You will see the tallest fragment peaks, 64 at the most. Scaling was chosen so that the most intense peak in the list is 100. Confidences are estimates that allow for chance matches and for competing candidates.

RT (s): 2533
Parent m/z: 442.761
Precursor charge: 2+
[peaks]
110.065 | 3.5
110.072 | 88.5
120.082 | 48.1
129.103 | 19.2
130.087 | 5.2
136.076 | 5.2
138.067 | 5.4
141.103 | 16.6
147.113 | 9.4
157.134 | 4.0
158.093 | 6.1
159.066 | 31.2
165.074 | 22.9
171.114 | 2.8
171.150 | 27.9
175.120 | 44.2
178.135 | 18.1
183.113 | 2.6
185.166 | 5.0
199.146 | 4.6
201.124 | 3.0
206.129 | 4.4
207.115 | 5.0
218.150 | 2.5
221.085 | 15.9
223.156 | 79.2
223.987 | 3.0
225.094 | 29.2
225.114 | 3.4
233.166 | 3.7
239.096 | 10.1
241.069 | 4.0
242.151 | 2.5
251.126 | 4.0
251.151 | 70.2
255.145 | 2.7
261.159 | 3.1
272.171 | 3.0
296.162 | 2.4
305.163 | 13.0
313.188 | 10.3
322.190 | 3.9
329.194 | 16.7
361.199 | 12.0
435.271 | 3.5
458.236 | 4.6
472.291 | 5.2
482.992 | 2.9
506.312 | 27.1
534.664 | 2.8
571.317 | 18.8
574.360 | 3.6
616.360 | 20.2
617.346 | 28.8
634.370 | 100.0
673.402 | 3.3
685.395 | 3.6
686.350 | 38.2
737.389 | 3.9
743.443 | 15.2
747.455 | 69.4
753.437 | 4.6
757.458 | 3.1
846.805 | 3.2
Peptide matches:
1. HLQALFR, 99%
Modified residues: none
Intensity explained: 59%
Cleavages seen: 6 of 6
From protein: EPM2A-interacting protein 1 (EPM2AIP1, Q7L775)
Location: 579-585
Taxon: Homo sapiens
Observed mass: 883.507 Da
Order not shown by the fragments: none
Peak annotations: 110.072 -> Imm-H; 120.082 -> Imm-F; 158.093 -> y1-NH3; 175.120 -> y1; 223.156 -> a2; 233.166 -> int(LF-CO); 242.151 -> int(LQ); 251.151 -> b2; 261.159 -> int(LF); 305.163 -> y2-NH3; 313.188 -> int(LQA); 322.190 -> y2; 361.199 -> b3-H2O; 435.271 -> y3; 506.312 -> y4; 617.346 -> y5-NH3; 634.370 -> y5; 747.455 -> y6

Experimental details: Taxon: Homo sapiens. Fragmentation: HCD.